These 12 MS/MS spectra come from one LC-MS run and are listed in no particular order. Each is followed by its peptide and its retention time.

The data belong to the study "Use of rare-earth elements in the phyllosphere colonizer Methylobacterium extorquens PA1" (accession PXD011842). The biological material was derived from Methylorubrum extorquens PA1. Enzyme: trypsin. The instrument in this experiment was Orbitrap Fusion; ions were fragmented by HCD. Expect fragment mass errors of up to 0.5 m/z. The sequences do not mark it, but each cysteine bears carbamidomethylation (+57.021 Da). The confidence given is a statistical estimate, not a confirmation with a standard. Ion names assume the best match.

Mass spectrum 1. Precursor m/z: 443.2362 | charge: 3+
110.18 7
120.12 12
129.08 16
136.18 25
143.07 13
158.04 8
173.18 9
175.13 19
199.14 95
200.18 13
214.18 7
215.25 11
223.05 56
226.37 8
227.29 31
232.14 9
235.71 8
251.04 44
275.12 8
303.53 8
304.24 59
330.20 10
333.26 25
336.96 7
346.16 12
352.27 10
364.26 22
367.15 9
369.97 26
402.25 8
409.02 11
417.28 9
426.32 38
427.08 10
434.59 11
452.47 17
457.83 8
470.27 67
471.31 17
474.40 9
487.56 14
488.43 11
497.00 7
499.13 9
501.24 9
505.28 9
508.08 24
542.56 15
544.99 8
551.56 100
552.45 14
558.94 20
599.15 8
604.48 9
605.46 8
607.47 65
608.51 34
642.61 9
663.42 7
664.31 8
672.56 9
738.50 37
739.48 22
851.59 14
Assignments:
175.13  y1
232.14  y2
333.26  y3
470.27  y4
235.71  y4(2+)
607.47  y5
304.24  y5(2+)
738.50  y6
369.97  y6(2+)
851.59  y7
426.32  y7(2+)
508.08  y8(2+)
551.56  y9(2+)
227.29  b2
214.18  y2-18
199.14  a2
110.18  immonium H
136.18  immonium Y
471.31  y4 isotope
608.51  y5 isotope
739.48  y6 isotope
Putative IDs:
1) LLSYLMHHTGR (confidence 99%)
RT: 35.7 min

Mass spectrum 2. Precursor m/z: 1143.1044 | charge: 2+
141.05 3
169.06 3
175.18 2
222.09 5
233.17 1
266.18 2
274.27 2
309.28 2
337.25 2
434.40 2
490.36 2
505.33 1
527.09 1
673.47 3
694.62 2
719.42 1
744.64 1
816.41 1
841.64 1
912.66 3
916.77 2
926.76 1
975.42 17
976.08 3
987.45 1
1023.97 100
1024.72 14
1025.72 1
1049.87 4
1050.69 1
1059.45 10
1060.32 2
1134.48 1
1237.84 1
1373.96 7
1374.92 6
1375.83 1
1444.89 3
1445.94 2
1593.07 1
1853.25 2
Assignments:
175.18  y1
274.27  y2
490.36  y4
1049.87  y9
1373.96  y12
1444.89  y13
975.42  y17(2+)
1023.97  y18(2+)
1059.45  y19(2+)
169.06  b2
337.25  b4
912.66  b9
222.09  b3-18
141.05  a2
1050.69  y9 isotope
1374.92  y12 isotope
1445.94  y13 isotope
Putative IDs:
1) APAPPPYFAPVQPYSIVSEVR (confidence 99%)
RT: 91.2 min

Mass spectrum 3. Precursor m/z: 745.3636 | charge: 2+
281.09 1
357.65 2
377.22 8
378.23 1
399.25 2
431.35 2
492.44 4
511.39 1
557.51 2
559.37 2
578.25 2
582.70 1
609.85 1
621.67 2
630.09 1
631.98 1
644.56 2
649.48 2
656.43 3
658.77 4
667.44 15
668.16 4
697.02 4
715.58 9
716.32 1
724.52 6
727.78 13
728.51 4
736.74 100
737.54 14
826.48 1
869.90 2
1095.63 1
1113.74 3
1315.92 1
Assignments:
377.22  y3
492.44  y4
667.44  y11(2+)
656.43  b5
357.65  b6(2+)
1113.74  b9
557.51  b9(2+)
736.74  p-18(2+)
378.23  y3 isotope
Putative IDs:
1) RLEQEGREDMAR (confidence 99%)
RT: 12.0 min

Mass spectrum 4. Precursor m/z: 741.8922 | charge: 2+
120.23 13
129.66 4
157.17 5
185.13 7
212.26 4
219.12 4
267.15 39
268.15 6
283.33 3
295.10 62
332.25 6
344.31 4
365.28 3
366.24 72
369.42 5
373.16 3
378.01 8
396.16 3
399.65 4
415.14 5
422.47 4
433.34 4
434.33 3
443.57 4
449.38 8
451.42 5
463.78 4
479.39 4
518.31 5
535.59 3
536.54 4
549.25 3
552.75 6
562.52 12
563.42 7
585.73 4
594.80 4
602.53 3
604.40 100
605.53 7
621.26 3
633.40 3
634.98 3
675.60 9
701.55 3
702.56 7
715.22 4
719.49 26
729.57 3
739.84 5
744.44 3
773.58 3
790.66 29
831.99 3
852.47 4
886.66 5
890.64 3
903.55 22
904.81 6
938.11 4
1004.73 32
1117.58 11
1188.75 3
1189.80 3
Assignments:
604.40  y5
719.49  y6
790.66  y7
903.55  y8
1004.73  y9
1117.58  y10
1188.75  y11
295.10  b2
366.24  b3
479.39  b4
157.17  y1-18
701.55  y6-18
562.52  b5-18
675.60  b6-18
267.15  a2
451.42  a4
605.53  y5 isotope
Putative IDs:
1) FFALTLADPFQGR (confidence 99%)
RT: 98.9 min

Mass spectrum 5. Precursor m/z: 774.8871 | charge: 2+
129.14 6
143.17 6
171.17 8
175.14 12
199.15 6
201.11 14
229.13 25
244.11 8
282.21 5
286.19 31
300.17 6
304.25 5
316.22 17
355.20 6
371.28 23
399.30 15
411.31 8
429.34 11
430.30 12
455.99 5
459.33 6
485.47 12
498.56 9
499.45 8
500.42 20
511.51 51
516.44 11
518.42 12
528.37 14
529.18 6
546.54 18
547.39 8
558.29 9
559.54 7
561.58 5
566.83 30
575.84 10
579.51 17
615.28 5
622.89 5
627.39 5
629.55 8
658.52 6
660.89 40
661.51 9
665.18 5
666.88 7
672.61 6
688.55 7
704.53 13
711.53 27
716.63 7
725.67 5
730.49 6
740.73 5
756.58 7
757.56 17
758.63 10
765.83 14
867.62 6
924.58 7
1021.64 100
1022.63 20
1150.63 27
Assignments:
175.14  y1
518.42  y5
704.53  y7
867.62  y8
924.58  y9
1021.64  y10
511.51  y10(2+)
1150.63  y11
575.84  y11(2+)
660.89  y13(2+)
725.67  y14(2+)
229.13  b2
286.19  b3
399.30  b4
528.37  b5
629.55  y6-18
566.83  y11-18(2+)
201.11  a2
371.28  a4
500.42  a5 or y5-18
765.83  p-18(2+)
529.18  b5 isotope
1022.63  y10 isotope
Putative IDs:
1) VEGIEPGYGEGASKR (confidence 99%)
RT: 27.7 min

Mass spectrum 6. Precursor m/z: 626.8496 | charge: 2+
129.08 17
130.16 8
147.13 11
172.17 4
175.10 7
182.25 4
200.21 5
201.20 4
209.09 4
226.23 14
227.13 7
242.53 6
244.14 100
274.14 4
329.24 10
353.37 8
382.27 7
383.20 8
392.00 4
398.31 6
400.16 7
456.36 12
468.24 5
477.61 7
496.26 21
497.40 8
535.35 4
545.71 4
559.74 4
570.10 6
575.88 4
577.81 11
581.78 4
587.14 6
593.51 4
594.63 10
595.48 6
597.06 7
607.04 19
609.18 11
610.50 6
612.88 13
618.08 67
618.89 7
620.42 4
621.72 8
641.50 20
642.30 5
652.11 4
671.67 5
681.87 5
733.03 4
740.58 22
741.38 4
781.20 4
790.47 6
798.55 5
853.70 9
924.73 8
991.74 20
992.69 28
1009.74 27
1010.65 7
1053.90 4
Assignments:
175.10  y1
400.16  y3
1009.74  y8
244.14  b2
609.18  b5
853.70  b7
991.74  y8-18
992.69  y8-17
226.23  b2-18
129.08  a1
618.08  p-18(2+)
1010.65  y8 isotope
Putative IDs:
1) RSDIHFPKPR (confidence 90%)
RT: 21.0 min

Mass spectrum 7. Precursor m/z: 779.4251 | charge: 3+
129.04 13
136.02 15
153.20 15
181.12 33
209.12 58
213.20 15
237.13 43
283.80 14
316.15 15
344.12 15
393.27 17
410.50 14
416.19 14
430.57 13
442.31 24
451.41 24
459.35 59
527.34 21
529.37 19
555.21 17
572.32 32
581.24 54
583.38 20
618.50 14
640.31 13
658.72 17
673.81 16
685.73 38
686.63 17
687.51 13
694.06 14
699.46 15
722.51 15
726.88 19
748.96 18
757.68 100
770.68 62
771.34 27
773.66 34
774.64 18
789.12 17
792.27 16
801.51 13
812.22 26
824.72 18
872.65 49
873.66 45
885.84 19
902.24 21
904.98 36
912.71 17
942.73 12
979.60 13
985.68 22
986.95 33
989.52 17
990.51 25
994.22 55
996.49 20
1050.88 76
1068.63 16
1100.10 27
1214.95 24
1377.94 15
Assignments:
789.12  y14(2+)
902.24  y16(2+)
994.22  y18(2+)
1050.88  y19(2+)
1100.10  y20(2+)
237.13  b2
316.15  b6(2+)
640.31  b11(2+)
812.22  b14(2+)
129.04  y1-18
209.12  a2
529.37  y5 or y10(2+)
989.52  b18(2+) or a9
773.66  p-18(3+)
Putative IDs:
1) HVLLAPERTFDLDDNAVAVLK (confidence 99%)
RT: 73.5 min

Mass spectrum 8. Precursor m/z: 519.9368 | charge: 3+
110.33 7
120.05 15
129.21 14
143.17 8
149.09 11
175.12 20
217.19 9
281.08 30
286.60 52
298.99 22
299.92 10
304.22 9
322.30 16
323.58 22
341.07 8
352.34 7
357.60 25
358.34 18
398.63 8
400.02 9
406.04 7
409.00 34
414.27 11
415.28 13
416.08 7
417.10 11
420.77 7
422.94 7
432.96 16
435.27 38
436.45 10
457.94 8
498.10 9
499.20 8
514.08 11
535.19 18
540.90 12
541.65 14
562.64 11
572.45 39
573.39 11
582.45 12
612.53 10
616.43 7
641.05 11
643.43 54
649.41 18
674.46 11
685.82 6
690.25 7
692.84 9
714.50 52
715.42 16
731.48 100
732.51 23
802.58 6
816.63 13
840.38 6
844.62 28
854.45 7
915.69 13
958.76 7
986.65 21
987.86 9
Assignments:
175.12  y1
304.22  y2
435.27  y3
572.45  y4
643.43  y5
322.30  y5(2+)
714.50  y6
649.41  y12(2+)
674.46  b6
731.48  b7
844.62  b8
422.94  b8(2+)
915.69  b9
986.65  b10
110.33  immonium H
436.45  y3 isotope
573.39  y4 isotope
715.42  y6 isotope
732.51  b7 isotope
Putative IDs:
1) FLRDAAGIAAHMER (confidence 99%)
RT: 43.3 min

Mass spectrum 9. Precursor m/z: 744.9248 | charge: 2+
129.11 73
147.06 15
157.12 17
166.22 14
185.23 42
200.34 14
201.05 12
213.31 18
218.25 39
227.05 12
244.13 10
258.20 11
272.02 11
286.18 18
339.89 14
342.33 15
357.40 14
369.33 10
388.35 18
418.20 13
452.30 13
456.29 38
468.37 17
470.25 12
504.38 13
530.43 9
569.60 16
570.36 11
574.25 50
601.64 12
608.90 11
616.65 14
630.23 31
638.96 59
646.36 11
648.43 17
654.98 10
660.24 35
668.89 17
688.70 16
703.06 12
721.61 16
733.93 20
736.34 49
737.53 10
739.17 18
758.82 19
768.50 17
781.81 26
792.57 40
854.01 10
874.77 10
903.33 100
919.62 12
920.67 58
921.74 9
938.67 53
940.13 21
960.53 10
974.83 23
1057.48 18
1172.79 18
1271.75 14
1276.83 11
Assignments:
218.25  y2
388.35  y4
721.61  y7
792.57  y8
920.67  y9
1276.83  y12
638.96  y12(2+)
688.70  y13(2+)
213.31  b2
342.33  b3
456.29  b4
768.50  b7
1172.79  b11
1271.75  b12
200.34  y2-18
185.23  a2
574.25  y6 or y11(2+)
736.34  p-18(2+)
921.74  y9 isotope
Putative IDs:
1) LVENIKAFADAVAK (confidence 99%)
RT: 63.5 min

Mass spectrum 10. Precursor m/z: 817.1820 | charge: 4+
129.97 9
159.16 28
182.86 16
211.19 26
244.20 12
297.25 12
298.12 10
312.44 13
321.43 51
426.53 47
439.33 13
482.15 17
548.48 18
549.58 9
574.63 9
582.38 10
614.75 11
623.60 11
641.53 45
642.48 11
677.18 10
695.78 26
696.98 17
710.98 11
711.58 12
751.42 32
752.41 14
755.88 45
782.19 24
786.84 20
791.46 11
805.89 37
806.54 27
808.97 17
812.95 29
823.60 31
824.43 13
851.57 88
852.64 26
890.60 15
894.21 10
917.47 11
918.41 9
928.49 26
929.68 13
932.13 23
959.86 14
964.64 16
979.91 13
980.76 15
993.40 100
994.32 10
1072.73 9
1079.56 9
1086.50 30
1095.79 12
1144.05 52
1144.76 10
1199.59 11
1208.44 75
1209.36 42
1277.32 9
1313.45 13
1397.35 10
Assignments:
244.20  y2
641.53  y6
321.43  y6(2+)
851.57  y8
426.53  y8(2+)
980.76  y9
1095.79  y10
548.48  y10(2+)
782.19  y20(3+)
894.21  y23(3+)
823.60  b14(2+)
928.49  b16(2+)
993.40  b17(2+)
1086.50  b18(2+)
1144.05  b19(2+)
1208.44  b20(2+)
1313.45  b22(2+)
805.89  y21(3+) or b20(3+)
812.95  p-18(4+)
159.16  immonium W
642.48  y6 isotope
Putative IDs:
1) MDQVLQHALVRQPEPIEWDEPLPAKTPK (confidence 99%)
RT: 66.9 min

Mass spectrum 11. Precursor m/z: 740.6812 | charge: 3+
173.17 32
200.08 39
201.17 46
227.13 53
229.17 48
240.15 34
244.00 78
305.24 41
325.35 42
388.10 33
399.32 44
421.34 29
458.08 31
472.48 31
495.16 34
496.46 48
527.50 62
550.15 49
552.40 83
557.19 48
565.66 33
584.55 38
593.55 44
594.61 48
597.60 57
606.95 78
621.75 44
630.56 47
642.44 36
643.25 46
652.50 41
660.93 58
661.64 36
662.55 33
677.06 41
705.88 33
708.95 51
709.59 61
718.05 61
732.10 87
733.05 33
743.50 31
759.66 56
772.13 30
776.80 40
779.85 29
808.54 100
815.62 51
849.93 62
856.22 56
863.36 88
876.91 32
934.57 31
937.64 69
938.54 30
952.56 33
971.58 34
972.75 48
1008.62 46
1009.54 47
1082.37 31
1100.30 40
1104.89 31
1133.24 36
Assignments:
305.24  y3
808.54  y7
937.64  y8
1008.62  y9
743.50  b6
971.58  b8
550.15  b9(2+)
606.95  b10(2+)
642.44  b11(2+)
938.54  y8 isotope
Putative IDs:
1) SRPLECLDQLAEVCDEGTK (confidence 99%)
RT: 64.8 min

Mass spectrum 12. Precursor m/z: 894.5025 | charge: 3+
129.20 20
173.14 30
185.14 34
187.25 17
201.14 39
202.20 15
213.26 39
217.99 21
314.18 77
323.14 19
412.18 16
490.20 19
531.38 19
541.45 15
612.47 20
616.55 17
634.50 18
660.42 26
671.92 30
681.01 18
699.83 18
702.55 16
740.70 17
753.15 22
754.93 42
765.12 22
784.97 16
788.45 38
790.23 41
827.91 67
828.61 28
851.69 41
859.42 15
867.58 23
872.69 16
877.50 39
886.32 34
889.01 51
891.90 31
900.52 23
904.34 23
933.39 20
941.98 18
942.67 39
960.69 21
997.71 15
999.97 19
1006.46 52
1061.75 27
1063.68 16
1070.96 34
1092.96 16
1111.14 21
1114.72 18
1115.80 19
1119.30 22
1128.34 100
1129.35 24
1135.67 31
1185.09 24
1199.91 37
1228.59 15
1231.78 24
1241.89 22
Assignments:
660.42  y6
788.45  y7
531.38  y10(2+)
1231.78  y12
616.55  y12(2+)
891.90  y17(2+)
941.98  y18(2+)
1006.46  y19(2+)
1070.96  y20(2+)
1128.34  y21(2+)
1185.09  y22(2+)
790.23  y22(3+)
827.91  y23(3+)
201.14  b2
314.18  b3
900.52  b8
612.47  b11(2+)
754.93  b14(2+)
129.20  y1-18
1119.30  y21-18(2+)
173.14  a2
1061.75  y20-18(2+) or y10
Putative IDs:
1) SILIDEKTPILVQGITGDKGTFHAK (confidence 99%)
RT: 64.9 min